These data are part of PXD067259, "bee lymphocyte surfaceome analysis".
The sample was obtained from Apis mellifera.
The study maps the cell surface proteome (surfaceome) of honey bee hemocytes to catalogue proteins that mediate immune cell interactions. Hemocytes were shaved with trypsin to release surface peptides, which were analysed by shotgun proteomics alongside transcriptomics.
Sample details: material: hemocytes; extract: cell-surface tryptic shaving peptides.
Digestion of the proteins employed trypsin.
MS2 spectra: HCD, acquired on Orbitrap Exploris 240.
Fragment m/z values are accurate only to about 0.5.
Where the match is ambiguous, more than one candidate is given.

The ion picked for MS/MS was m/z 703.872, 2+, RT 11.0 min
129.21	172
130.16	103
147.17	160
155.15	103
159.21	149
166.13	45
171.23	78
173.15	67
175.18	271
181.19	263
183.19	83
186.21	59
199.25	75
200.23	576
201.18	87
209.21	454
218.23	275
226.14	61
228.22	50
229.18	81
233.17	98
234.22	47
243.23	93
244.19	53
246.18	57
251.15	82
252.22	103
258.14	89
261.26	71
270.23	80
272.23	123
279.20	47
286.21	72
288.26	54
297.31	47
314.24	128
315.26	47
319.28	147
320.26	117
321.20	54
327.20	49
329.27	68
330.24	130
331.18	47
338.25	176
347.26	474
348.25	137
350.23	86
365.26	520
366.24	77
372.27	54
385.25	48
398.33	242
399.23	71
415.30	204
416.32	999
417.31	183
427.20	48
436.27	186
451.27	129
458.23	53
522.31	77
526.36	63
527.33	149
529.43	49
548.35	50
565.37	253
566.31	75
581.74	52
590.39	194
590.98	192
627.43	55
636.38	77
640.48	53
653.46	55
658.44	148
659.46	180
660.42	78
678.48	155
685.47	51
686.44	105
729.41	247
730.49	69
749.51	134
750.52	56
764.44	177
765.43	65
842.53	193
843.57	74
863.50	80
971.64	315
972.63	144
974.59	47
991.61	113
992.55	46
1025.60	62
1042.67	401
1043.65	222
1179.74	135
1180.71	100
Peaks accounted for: [(147.17, "y1 +K"), (218.23, "y2 +A"), (319.28, "y3 +T"), (416.32, "y4 +P"), (658.44, "y6 +NQ"), (729.41, "y7 +A"), (842.53, "y8 +I"), (971.64, "y9 +E"), (1042.67, "y10 +A"), (1179.74, "y11 +H"), (590.39, "y11²⁺"), (228.22, "b2 +NI"), (365.26, "b3 +H"), (436.27, "b4 +A"), (565.37, "b5 +E"), (678.48, "b6 +I"), (749.51, "b7 +A"), (863.50, "b8 +N"), (991.61, "b9 +Q"), (129.21, "y1-H2O"), (398.33, "y4-H2O"), (526.36, "y5-H2O"), (527.33, "y5-NH3"), (640.48, "y6-H2O"), (1025.60, "y10-NH3"), (347.26, "b3-H2O"), (548.35, "b5-NH3"), (974.59, "b9-NH3"), (200.23, "a2"), (366.24, "b3 isotope"), (417.31, "y4 isotope"), (566.31, "b5 isotope"), (730.49, "y7 isotope"), (750.52, "b7 isotope"), (843.57, "y8 isotope"), (972.63, "y9 isotope"), (992.55, "b9 isotope"), (1043.65, "y10 isotope"), (1180.71, "y11 isotope")]
Candidate peptides:
- NIHAEIANQPTAK - secure
Mods: none
Chemical formula: C60H99N19O20
Matched intensity: 56%
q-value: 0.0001
Protein: Apolipophorins (LOC408961, A0A7M7SQ18)
Protein positions: 1947-1959
Species: Apis mellifera